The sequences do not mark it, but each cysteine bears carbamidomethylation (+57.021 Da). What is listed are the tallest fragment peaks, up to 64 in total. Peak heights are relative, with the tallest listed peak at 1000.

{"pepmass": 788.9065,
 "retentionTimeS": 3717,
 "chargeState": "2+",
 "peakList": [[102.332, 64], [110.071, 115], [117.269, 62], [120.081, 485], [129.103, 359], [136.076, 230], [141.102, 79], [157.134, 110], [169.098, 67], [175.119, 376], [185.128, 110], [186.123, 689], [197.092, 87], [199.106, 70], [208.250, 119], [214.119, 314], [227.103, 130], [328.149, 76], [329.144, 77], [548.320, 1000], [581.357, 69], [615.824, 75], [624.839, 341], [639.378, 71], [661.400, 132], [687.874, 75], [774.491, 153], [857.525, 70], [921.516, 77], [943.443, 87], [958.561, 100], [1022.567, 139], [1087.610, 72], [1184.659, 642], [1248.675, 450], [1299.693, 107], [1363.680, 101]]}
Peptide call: NVDPETM(+15.99)LLPYLR (very high)
Modified residues: oxidation on M7
Elemental formula: C70H113N17O22S
Calculated monoisotopic mass: 1575.7967 Da
Precursor mass error: +1.1 ppm
Cleavages seen: 8 of 12
Protein: Aldehyde oxidase (AOX1, Q06278)
Location: 20-32
Species: Homo sapiens
Interpreted peaks:
m/z 548.320: y4
m/z 186.123: a2
m/z 1248.675: y10
m/z 175.119: y1
m/z 624.839: y10++
m/z 214.119: b2
m/z 136.076: immonium Y
m/z 774.491: y6
m/z 1022.567: y8
m/z 661.400: y5
m/z 227.103: int. PE
m/z 1299.693: y11-CH4SO
m/z 1363.680: y11
m/z 197.092: b2-NH3
m/z 329.144: b3
m/z 921.516: y7
m/z 328.149: int. PET
m/z 615.824: y10-H2O++
m/z 1087.610: y9-CH4SO
m/z 857.525: y7-CH4SO
m/z 199.106: int. PE-CO

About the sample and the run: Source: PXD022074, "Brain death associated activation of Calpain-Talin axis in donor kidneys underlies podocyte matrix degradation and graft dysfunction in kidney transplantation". Sample species: Homo sapiens. Experimental condition: run type: fraction series; material: kidney cortex biopsy, pooled; fraction: gel slice 06. The digestion used trypsin. Analysis was carried out on Q Exactive HF.